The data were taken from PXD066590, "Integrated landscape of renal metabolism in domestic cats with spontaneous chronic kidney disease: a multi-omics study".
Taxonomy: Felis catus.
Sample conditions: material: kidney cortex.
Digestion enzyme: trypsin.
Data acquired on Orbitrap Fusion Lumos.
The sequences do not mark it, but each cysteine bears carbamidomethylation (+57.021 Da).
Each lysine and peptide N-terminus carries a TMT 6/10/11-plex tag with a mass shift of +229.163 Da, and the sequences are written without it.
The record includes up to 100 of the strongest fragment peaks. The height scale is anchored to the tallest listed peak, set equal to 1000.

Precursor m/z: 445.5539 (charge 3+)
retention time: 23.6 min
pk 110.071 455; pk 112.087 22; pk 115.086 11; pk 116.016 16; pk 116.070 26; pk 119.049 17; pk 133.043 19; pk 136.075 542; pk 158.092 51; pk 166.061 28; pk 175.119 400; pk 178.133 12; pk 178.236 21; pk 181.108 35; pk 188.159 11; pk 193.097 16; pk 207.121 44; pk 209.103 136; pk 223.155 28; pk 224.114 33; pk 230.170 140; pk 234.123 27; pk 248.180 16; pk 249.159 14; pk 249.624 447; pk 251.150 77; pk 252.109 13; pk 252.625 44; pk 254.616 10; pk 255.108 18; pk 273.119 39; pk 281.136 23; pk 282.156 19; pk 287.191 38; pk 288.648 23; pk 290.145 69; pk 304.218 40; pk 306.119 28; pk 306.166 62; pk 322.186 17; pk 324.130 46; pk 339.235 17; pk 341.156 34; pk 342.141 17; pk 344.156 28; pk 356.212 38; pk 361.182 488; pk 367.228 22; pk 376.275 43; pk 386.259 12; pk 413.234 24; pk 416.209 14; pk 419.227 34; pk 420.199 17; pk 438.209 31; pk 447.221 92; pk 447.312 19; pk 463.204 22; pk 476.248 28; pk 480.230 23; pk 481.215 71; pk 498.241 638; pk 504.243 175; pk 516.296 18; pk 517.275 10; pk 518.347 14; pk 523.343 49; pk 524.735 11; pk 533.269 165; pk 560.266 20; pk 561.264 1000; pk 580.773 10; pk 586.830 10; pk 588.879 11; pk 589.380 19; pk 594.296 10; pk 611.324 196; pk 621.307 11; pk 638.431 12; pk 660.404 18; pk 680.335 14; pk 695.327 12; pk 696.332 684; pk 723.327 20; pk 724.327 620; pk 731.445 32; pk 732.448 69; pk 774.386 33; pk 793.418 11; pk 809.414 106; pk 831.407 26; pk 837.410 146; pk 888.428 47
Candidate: GCGGYLHADR
Probability correct: 0.99
Close rivals: -
Elemental formula: C53[13C]4H88N17[15N]O17S
Theoretical neutral mass: 1333.6400 Da
Precursor error: -0.1 ppm
Backbone bonds with an ion: 9 of 9
Species: Felis catus
Residues whose order the peaks leave open: none
What each peak is: immonium H at 110.071 | immonium R-NH3 at 112.087 | immonium C(cam) at 133.043 | immonium Y at 136.075 | y1-NH3 at 158.092 | y1 at 175.119 | internal-HA-CO at 181.108 | internal-HA at 209.103 | internal-LH-CO at 223.155 | tag ion at 230.170 | y4^2 at 249.624 | internal-LH at 251.150 | y2-NH3 at 273.119 | b1 at 287.191 | y2 at 290.145 | y5^2 at 306.166 | internal-LHA at 322.186 | internal-HAD at 324.130 | y3-NH3 at 344.156 | y3 at 361.182 | y7^2 at 416.209 | a2 at 419.227 | b2 at 447.221 | a3 at 476.248 | y4-H2O at 480.230 | y4-NH3 at 481.215 | y4 at 498.241 | b3 at 504.243 | y9^2 at 524.735 | a4 at 533.269 | b4 at 561.264 | b9^2 at 580.773 | y5-NH3 at 594.296 | y5 at 611.324 | a5 at 696.332 | b5 at 724.327 | y6 at 774.386 | a6 at 809.414 | y7 at 831.407 | b6 at 837.410 | y8 at 888.428